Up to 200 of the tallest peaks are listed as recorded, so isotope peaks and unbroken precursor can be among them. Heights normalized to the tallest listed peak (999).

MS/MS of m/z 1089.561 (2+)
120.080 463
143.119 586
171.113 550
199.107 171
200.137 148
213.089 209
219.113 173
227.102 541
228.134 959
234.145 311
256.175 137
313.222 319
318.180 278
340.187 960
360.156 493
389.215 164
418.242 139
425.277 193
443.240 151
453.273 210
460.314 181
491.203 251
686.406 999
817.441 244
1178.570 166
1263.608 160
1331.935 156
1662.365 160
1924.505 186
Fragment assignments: {"234.145": "y2", "460.314": "y4", "686.406": "y6", "817.441": "y7", "1263.608": "y11", "171.113": "b2", "228.134": "b3", "143.119": "a2", "200.137": "a3", "199.107": "internal PE-CO", "213.089": "internal PD", "219.113": "internal FA", "227.102": "internal PE", "318.180": "internal GLF", "340.187": "internal PEL", "360.156": "internal PDF", "389.215": "internal GLFA", "453.273": "internal PELI", "120.080": "immonium F"}
Assignment: AVGLFANIESPDFMPELISK
Match probability: 0.90
Also possible: none
Explained intensity: 81%
Bond coverage: 7 of 19
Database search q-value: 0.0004
Organism: Haloferax volcanii
Precursor neutral mass: 2177.107 Da

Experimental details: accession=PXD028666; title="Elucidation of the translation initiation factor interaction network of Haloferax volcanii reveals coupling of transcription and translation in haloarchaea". The biological source of the sample is Haloferax volcanii. The study maps the protein-protein interaction network of archaeal translation initiation factors and RNA polymerase subunits in Haloferax volcanii. N-terminally His6-tagged baits were overproduced in deletion or wild-type strains, affinity isolated under high salt, and co-isolated proteins identified by LC-MS/MS, with DHFR-overproducing and empty-vector strains as negative controls, in three biological replicates. The sample: material: cytoplasmic extract, nickel affinity eluate; extract: His6-tag co-affinity isolation, tryptic digest. enzyme=trypsin. MS instrument: LTQ Orbitrap Velos | fragmentation: HCD.